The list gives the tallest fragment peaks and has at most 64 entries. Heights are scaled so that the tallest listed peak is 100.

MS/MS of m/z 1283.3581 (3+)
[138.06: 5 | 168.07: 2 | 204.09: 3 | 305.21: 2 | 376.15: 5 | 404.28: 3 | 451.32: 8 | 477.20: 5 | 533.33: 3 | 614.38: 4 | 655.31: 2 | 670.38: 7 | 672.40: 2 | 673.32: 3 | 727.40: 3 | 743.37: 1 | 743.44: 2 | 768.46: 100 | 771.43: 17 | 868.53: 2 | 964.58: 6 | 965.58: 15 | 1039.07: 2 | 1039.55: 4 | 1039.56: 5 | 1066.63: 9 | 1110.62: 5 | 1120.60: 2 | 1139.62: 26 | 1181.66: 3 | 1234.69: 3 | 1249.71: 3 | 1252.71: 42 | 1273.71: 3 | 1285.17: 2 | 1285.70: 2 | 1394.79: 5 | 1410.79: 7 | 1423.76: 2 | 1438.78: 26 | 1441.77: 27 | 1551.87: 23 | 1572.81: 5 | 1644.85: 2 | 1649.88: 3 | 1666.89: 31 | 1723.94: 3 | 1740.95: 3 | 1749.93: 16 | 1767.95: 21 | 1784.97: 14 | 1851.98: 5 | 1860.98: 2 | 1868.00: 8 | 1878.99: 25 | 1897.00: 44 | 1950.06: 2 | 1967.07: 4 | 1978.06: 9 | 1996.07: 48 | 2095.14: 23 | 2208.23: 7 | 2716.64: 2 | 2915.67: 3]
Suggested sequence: (tmtpro)-VEHTPNGVLWLDTQVVLAMPYDTPVPGYK(tmtpro)
Chance of being right: 0.90
Chemical formula: C166[13C]14H277N37[15N]4O49S
Mass error: +0.2 ppm
Matched intensity: 25%
Bond coverage: 9 of 28
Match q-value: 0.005
Protein: Glycogen phosphorylase, brain form (Pygb, P53534)
Position in protein: 207-235
Protein's organism: Rattus norvegicus
Measured neutral mass: 3847.052 Da
Order not fixed by the main ion series: P5-G7, V8-T23, P24-V25, P26-G27
Assigned peaks: intact tag 305.21 | internal PYD 376.15 | b1 404.28 | y1 451.32 | internal PYDT 477.20 | b2 533.33 | y2 614.38 | b3 670.38 | internal PYDTPV 673.32 | a4 743.44 | y4 768.46 | b4 771.43 | y6 964.58 | b7 1039.55 | b8-H2O 1120.60 | y27-NH3²⁺ 1649.88

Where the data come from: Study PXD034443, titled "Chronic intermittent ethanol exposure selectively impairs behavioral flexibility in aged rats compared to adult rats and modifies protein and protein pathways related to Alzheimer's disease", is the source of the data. The sample derives from Rattus norvegicus. Sample details: material: hippocampus; time: aged (70 weeks old at start); tmt mix: ethanol gavage and water gavage rats; fraction: 8. Peptides were generated by digestion with trypsin. Acquisition was done on Q Exactive HF.